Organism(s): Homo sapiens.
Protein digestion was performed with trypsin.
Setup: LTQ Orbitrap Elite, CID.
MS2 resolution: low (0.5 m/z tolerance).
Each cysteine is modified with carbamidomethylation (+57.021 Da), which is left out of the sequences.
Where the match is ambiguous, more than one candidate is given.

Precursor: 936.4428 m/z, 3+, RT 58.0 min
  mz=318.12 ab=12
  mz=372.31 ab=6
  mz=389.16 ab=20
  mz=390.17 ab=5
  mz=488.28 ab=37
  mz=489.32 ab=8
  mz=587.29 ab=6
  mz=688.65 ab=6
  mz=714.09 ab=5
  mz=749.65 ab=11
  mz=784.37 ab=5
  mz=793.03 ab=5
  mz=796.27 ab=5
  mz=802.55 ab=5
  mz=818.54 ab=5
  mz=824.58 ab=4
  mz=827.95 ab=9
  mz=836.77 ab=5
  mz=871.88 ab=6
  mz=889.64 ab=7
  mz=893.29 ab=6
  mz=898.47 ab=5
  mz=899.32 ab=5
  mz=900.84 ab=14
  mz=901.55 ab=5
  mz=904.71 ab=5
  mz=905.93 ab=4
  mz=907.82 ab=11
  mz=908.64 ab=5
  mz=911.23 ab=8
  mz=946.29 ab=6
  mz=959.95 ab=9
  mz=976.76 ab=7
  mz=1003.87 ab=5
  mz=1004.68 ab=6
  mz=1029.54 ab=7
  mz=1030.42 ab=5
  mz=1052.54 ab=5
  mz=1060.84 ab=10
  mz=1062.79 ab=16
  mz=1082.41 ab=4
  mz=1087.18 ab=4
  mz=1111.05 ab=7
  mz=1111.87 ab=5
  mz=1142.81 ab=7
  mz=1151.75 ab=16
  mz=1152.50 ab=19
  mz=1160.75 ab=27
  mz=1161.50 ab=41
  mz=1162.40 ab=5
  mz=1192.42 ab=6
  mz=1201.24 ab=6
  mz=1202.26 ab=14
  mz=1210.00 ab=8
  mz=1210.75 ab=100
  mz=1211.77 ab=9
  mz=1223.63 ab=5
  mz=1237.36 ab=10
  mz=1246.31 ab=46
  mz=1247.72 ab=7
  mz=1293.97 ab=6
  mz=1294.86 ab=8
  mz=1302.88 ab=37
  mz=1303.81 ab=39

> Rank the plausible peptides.
THSQAASLTTAEDLASSCSSNTVVANGK
Estimated confidence: firm, 99%

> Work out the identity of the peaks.
y(3): 318.12
y(4): 389.16
y(5): 488.28
y(6): 587.29
y(8): 802.55
y(12): 1223.63
y(21)^2+: 1062.79
b(8): 796.27
b(14)^2+: 714.09
b(15)^2+: 749.65
b(16)^2+: 793.03
b(19)^2+: 959.95
b(21)^2+: 1060.84
b(22)^2+: 1111.05
b(23)^2+: 1160.75
b(24)^2+: 1210.00
b(26)^2+: 1302.88
b(23)-18^2+: 1151.75
b(18)-17^2+ or b(18)-18^2+: 907.82
y(4) 13C: 390.17
y(5) 13C: 489.32

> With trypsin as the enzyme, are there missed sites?
Missed sites: 0.

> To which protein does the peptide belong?
CTTNBP2 N-terminal-like protein (CTTNBP2NL, Q9P2B4), residues 602 to 629.

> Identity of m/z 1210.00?
What appears at m/z 1210.00 is b(24)^2+, namely the first 24 residues (THSQAASLTTAEDLASSCSSNTVV), charge 2+.

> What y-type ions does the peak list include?
y3, y4, y5, y6, y8, y12 and y21.